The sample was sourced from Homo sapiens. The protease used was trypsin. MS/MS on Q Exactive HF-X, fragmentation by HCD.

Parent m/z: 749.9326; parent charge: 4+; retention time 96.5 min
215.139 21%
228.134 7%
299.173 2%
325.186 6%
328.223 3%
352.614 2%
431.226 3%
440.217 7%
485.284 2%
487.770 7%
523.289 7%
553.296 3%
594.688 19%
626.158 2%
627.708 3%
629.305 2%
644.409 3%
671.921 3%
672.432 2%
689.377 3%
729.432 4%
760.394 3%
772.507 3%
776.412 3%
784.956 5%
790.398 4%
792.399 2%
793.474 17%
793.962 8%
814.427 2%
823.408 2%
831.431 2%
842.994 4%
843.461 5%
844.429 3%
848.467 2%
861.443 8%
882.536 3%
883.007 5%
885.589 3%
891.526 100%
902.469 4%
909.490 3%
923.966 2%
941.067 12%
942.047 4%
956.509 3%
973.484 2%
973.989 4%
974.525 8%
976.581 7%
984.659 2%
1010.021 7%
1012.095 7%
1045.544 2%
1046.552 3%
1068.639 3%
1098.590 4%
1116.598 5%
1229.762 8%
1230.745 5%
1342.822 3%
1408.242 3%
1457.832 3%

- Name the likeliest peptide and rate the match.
  #1 TIIGSFNGALAAVPVQDLGSTVIKEVLKR (almost certain, 99%)

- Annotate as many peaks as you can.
  215.139 -> b2 | 228.134 -> VQ internal | 325.186 -> PVQ internal | 328.223 -> b3 | 553.296 -> PVQDL internal | 594.688 -> y16^3 | 627.708 -> y17^3 | 644.409 -> y5 | 671.921 -> y12^2 | 729.432 -> y13^2 | 772.507 -> y6 | 784.956 -> y14-NH3^2 | 790.398 -> b8 | 793.474 -> y14^2 | 842.994 -> y15^2 | 844.429 -> b9-NH3 | 861.443 -> b9 | 882.536 -> y16-H2O^2 | 883.007 -> y16-NH3^2 | 885.589 -> y7 | 891.526 -> y16^2 | 941.067 -> y17^2 | 956.509 -> b10-H2O | 974.525 -> b10 | 976.581 -> y18^2 | 984.659 -> y8 | 1012.095 -> y19^2 | 1068.639 -> y20^2 | 1098.590 -> b12-H2O | 1116.598 -> b12 | 1229.762 -> y11 | 1342.822 -> y12

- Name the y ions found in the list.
  y5, y6, y7, y8, y11, y12, y13, y14, y15, y16, y17, y18, y19 and y20.

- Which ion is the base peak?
  m/z 891.526 = y16^2; the last 16 residues (PVQDLGSTVIKEVLKR), charge 2+.

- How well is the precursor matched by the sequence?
  The error is -1.9 ppm, given a calculated m/z of 749.9340.

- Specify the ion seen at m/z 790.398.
  Assignment for m/z 790.398: b8, i.e. the first 8 residues (TIIGSFNG), charge 1+.